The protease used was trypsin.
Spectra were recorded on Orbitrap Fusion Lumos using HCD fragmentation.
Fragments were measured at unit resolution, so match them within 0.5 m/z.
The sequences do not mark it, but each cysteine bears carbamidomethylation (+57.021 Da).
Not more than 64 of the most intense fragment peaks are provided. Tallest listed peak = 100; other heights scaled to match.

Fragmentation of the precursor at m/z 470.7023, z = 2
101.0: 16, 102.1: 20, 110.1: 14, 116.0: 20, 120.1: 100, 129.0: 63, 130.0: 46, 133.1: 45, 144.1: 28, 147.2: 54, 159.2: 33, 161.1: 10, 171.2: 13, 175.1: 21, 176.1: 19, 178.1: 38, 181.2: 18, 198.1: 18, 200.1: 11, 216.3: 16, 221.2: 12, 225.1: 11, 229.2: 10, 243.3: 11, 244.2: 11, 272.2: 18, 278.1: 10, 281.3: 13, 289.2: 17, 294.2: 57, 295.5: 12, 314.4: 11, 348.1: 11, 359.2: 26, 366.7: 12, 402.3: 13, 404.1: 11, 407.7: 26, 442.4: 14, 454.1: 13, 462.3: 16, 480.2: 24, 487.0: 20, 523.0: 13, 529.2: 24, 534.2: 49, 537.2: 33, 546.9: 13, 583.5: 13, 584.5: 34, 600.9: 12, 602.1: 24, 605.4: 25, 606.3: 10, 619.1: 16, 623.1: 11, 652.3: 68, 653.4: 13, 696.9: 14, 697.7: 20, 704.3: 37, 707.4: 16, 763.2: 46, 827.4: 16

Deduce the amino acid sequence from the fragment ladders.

At charge 2+, a precursor m/z of 470.7023 gives a neutral mass of 939.390 Da.

y ions read from the C-terminal end; the starting point is water plus a proton (19.018):
y1 147.2: +128.2 = K/Q
y2 294.2: +147.0 = F
y3 480.2: +186.0 = W
y4 537.2: +57.0 = G
y5 652.3: +115.1 = D
From the final y ion to the whole peptide (MH+): 288.1 = maybe C(+57.02) + K/Q; order not shown

b series, N-terminal residue first, counted from a proton (1.007):
b2 289.2: +288.2 = maybe C(+57.02) + K/Q; order not shown
b3 404.1: +114.9 = D

Combined: (288.2 Da)DGWF(K/Q). These steps give only the mass of each gap.

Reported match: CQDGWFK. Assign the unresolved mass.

C[+57.0215]Q weighs 288.089, for the gap of 288.2.
Peptide mass: 939.391 Da (calculated).

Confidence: 98%
Assignments: 147.2 is y1; 294.2 is y2; 480.2 is y3; 537.2 is y4; 652.3 is y5; 289.2 is b2; 404.1 is b3; 129.0 is y1-H2O; 272.2 is b2-NH3; 133.1 is a1; 120.1 is imm F; 159.2 is imm W; 653.4 is y5 isotope